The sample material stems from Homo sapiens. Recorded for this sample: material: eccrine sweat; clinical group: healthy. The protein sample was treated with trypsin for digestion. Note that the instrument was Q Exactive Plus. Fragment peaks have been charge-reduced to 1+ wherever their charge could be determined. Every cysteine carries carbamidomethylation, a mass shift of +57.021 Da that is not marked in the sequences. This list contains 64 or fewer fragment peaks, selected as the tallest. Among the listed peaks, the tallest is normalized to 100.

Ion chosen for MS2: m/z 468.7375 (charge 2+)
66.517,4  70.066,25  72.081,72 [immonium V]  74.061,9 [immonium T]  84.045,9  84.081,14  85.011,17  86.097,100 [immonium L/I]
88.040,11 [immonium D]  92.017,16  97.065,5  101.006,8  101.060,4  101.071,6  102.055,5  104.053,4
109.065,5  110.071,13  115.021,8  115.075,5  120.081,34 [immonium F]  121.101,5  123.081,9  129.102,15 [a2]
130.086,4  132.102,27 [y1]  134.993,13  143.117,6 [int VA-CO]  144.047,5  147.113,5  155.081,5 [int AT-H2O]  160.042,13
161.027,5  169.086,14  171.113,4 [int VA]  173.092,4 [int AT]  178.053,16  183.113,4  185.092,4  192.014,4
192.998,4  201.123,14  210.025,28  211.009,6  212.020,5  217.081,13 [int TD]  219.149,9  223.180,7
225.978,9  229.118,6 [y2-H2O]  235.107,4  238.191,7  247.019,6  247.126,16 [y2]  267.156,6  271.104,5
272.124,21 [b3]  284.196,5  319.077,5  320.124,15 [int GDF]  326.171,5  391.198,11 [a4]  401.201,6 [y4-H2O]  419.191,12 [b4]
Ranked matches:
* VGDFVATDL, 0.50